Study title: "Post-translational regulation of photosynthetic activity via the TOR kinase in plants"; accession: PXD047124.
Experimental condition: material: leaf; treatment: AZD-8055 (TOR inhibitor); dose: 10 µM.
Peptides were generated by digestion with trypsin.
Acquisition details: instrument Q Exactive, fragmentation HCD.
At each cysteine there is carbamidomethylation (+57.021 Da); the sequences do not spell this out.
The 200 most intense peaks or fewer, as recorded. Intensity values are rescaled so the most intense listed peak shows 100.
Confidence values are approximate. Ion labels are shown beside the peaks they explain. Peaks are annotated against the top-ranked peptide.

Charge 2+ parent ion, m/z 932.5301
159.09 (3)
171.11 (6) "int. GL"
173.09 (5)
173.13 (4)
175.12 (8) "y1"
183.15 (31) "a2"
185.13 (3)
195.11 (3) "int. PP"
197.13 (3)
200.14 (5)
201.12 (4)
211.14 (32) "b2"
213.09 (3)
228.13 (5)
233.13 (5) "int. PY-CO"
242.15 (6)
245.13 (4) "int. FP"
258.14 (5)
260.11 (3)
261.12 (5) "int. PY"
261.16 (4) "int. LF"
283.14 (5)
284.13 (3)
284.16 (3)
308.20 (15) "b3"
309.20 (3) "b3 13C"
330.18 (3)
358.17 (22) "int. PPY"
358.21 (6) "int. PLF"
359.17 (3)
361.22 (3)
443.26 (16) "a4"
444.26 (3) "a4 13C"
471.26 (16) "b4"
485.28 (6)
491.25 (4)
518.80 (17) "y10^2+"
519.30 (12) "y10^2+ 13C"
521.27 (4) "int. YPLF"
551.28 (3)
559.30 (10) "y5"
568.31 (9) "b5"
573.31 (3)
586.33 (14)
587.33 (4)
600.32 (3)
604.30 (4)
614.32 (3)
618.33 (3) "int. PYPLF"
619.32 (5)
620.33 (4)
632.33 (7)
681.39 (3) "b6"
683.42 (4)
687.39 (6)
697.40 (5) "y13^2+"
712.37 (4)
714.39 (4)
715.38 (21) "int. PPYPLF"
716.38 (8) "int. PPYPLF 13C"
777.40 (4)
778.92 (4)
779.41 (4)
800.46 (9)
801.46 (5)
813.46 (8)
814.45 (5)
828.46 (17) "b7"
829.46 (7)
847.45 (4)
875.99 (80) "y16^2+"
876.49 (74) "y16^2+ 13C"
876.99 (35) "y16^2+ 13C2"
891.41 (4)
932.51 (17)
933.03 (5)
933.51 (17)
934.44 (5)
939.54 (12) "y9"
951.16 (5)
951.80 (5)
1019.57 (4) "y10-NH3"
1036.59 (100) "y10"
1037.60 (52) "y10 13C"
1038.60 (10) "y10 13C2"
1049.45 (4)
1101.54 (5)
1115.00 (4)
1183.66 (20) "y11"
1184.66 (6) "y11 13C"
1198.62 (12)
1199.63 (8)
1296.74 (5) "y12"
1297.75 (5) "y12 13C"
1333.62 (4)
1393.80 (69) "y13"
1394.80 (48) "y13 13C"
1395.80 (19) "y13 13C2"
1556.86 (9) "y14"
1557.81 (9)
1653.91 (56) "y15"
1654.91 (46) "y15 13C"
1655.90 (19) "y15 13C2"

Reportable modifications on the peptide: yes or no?
No.

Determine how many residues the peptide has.
17 amino acid residues.

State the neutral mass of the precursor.
First m/z − 1.00728, then × 2: 1863.046 Da.

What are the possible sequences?
#1 LPPYPLFPPGLIPGMVR | 0.99

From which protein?
Calcium homeostasis endoplasmic reticulum protein-like (LOC104248234, A0A1U7YF76, Nicotiana sylvestris), residues 507 to 523 (other genes whose proteins hold it: 2).

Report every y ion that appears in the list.
y1, y5, y9, y10, y11, y12, y13, y14, y15 and y16.